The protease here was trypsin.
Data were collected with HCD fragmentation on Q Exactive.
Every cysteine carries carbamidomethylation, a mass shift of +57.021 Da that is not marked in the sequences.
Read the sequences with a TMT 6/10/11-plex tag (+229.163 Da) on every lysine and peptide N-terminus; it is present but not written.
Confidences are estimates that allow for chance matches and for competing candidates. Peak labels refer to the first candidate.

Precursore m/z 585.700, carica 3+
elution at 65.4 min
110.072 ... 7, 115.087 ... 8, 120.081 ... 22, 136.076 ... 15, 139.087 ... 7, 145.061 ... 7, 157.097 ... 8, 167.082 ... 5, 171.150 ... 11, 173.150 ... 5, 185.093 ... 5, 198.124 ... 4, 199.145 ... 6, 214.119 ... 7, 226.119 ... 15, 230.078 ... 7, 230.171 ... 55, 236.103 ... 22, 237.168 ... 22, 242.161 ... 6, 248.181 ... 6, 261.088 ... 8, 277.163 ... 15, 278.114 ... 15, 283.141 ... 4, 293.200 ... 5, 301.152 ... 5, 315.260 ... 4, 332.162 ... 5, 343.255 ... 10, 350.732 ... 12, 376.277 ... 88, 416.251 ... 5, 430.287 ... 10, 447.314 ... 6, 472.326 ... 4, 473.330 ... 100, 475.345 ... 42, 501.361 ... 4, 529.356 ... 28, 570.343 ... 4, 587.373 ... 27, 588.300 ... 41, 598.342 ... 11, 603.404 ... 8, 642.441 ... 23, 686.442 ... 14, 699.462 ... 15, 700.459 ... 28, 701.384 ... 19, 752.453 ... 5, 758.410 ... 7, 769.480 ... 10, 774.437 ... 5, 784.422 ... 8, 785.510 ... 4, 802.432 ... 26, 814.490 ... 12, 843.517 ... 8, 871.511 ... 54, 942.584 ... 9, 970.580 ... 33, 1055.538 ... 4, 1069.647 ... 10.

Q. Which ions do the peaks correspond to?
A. 376.277 is y1+ +K; 473.330 is y2+ +P; 237.168 is y2++; 587.373 is y3+ +N; 686.442 is y4+ +V; 785.510 is y5+ +V; 343.255 is b1+ +I; 430.287 is b2+ +S; 529.356 is b3+ +V; 642.441 is b4+ +I; 699.462 is b5+ +G; 814.490 is b6+ +N(+0.98); 871.511 is b7+ +G; 970.580 is b8+ +V; 1069.647 is b9+ +V; 570.343 is y3-NH3+; 315.260 is a1+; 501.361 is a3+; 843.517 is a7+; 942.584 is a8+; 157.097 is internal GV; 171.150 is internal VV-CO; 199.145 is internal VV; 214.119 is internal VN; 230.078 is internal GN(+0.98)G; 230.171 is whole tag

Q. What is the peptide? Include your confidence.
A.
* ISVIGN(+0.98)GVVVNPK (confidence 98%)